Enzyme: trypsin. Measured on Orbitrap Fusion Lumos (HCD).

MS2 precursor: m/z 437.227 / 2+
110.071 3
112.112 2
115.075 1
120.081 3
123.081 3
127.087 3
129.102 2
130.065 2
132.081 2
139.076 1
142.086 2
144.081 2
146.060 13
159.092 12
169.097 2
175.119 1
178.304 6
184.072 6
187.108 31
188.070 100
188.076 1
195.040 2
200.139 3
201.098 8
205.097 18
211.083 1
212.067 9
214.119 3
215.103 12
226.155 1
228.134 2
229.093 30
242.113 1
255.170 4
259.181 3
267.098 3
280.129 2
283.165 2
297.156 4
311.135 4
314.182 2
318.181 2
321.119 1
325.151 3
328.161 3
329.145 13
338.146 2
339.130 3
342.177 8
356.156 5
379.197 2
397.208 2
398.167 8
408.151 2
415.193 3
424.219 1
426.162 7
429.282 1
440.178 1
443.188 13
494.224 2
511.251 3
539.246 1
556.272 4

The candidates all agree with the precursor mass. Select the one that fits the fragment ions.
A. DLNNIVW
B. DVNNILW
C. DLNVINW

Answer: B

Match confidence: highly likely
Fragment ions: 159.092 -> imm W; 187.108 -> a2; 205.097 -> y1; 215.103 -> b2; 311.135 -> b3-H2O; 318.181 -> y2; 328.161 -> int(VNN); 329.145 -> b3; 342.177 -> int(NNI); 415.193 -> a4; 426.162 -> b4-NH3; 443.188 -> b4; 539.246 -> b5-NH3; 556.272 -> b5